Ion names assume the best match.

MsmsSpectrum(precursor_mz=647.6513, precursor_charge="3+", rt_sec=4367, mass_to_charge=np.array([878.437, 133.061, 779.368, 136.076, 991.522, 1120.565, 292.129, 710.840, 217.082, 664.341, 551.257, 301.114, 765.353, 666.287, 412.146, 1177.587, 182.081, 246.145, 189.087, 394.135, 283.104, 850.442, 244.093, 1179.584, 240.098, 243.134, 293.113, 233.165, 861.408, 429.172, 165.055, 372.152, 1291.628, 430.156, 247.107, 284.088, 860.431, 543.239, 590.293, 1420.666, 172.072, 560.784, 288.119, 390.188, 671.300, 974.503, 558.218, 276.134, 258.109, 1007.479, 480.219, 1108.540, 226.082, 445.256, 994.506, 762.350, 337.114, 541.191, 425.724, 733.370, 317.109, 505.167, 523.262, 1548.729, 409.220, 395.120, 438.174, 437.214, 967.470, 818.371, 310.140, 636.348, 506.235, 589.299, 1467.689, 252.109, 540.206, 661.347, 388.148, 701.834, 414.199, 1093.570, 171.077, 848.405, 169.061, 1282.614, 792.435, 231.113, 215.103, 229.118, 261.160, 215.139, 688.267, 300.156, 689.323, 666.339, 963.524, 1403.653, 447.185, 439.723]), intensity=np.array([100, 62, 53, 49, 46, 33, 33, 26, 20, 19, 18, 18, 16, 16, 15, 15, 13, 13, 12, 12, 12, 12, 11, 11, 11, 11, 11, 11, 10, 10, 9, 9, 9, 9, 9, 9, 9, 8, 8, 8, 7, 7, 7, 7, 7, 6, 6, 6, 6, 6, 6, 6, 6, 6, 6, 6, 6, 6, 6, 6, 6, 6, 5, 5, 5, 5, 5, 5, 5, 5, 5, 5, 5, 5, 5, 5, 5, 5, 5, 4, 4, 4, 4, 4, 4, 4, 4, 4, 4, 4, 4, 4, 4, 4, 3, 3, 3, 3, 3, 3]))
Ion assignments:
133.061 → y1
172.072 → int GN
215.103 → int DV
215.139 → int LE-CO
226.082 → int NE-H2O
229.118 → y2-NH3
233.165 → int FI-CO
240.098 → int EQ-H2O
243.134 → int LE
244.093 → int NE
246.145 → y2
252.109 → int HN
258.109 → int EQ
261.160 → int FI
276.134 → b5^2
283.104 → int EGN-H2O
300.156 → b3
301.114 → int EGN
372.152 → int NEQ
390.188 → b7^2
409.220 → a4
414.199 → int LEGN
429.172 → int GNEQ
430.156 → int EGNE
437.214 → b4
438.174 → int GEHN
439.723 → b8^2
480.219 → int HNID
523.262 → a5
551.257 → b5
560.784 → b10^2
589.299 → b11^2
636.348 → a6
664.341 → b6
701.834 → b13-H2O^2
710.840 → b13^2
779.368 → b7
848.405 → b15^2
850.442 → a8
860.431 → b8-H2O
861.408 → b8-NH3
878.437 → b8
963.524 → a9
974.503 → b9-NH3
991.522 → b9
1120.565 → b10
1177.587 → b11
1291.628 → b12
1403.653 → b13-NH3
1420.666 → b13
1548.729 → b14
Best hit: LGEHNIDVLEGNEQFIN (99%)
PTMs: none | Calculated monoisotopic mass: 1939.9276 Da | Matched intensity: 61% | Cleavages seen: 14 of 16 | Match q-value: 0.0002 | Protein match: Trypsin (P00761) | Protein positions: 58-74 | Protein's organism: Sus scrofa | Measured neutral mass: 1939.932 Da | Peptide ends: one end was not made by the enzyme | Order not shown by the fragments: L1-E3

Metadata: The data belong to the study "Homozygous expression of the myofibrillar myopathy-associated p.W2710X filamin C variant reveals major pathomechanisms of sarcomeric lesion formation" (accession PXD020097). Sample origin: Mus musculus. Sample conditions: material: soleus muscle fiber sarcoplasm, laser-microdissected; extract: tryptic digest. Digested with trypsin. The mass spectrometer was Q Exactive.